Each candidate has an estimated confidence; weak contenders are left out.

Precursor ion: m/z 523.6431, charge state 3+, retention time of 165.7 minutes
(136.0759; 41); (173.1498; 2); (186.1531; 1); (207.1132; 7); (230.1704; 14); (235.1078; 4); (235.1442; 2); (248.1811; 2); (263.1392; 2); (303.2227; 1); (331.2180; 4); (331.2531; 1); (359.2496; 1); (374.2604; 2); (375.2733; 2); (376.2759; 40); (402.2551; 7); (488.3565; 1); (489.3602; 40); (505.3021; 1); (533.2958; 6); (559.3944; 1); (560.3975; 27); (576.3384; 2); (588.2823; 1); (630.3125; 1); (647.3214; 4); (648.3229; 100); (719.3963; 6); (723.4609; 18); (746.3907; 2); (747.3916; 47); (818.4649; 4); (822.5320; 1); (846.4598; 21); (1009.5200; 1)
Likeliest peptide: (tmt)-TAMDVVYALK(tmt)
How sure: 99%
Molecular formula: C66[13C]8H123N13[15N]2O19S; Precursor mass error: +1.6 ppm; Explained intensity: 95%; Cleavages seen: 9 of 9; Observed mass: 1567.907 Da; Cleavage: one end was not made by the enzyme; Residues whose order the peaks leave open: none
Assigned peaks: 136.0759 Imm-Y | 207.1132 int. YA-CO | 230.1704 cleaved tag | 235.1078 int. YA | 235.1442 int. VY-CO | 263.1392 int. VY | 303.2227 a1 | 331.2180 b1 | 359.2496 y1-NH3 | 374.2604 a2 | 376.2759 y1 | 402.2551 b2 | 489.3602 y2 | 505.3021 a3 | 533.2958 b3 | 560.3975 y3 | 630.3125 b4-H2O | 648.3229 b4 | 719.3963 a5 | 723.4609 y4 | 747.3916 b5 | 818.4649 a6 | 822.5320 y5 | 846.4598 b6 | 1009.5200 b7

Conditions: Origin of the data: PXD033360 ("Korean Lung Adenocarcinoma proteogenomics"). The analysed material came from Homo sapiens. Sample conditions: material: lung tissue; clinical group: never-smoker lung adenocarcinoma without EGFR or ALK alteration; extract: tryptic peptides, high-pH reversed-phase fraction, global proteome; fraction: 18. Proteins were cut into peptides with trypsin. MS2 spectra: HCD, acquired on Q Exactive.